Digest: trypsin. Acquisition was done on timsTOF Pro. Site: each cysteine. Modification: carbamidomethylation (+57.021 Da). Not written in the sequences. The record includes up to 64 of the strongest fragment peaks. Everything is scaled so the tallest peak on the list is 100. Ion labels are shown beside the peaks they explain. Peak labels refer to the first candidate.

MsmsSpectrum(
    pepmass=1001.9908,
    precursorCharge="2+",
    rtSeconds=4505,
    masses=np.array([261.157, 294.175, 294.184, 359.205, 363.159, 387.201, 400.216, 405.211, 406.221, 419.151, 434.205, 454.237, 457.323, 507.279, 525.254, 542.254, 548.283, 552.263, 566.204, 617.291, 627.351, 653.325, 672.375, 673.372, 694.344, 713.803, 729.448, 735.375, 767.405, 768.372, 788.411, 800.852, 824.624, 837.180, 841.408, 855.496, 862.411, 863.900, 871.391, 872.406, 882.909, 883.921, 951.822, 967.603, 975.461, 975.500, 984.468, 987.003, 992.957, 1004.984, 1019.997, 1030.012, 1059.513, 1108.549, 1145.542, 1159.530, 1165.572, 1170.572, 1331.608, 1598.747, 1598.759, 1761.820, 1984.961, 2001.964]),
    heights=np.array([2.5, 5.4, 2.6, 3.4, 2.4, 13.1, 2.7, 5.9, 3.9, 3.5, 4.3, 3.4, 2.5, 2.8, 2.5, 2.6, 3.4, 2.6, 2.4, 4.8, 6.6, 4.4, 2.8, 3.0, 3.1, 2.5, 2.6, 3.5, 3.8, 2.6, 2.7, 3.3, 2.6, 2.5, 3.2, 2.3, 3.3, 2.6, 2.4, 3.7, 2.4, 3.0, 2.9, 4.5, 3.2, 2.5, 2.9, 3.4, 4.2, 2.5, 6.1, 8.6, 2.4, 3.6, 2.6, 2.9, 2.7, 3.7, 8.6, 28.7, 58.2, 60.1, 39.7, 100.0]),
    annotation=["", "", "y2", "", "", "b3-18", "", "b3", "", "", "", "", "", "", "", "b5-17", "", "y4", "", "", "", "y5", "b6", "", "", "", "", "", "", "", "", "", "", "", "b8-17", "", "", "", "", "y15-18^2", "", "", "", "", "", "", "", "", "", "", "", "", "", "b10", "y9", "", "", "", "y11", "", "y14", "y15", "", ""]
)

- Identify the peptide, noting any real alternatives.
  QIYPGIDASYELTEEFK [99%]

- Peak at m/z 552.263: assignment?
  The annotation at m/z 552.263 is y4, which stands for the last 4 residues (EEFK), charge 1+.

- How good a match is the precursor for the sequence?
  Taking 1001.9858 as the calculated m/z, the error equals +4.9 ppm.

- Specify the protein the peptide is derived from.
  Iron complex outermembrane recepter protein (SAMN05444388_102383, A0A1M5J4K2), residues 389 to 405; it is shared, with other genes numbering 1.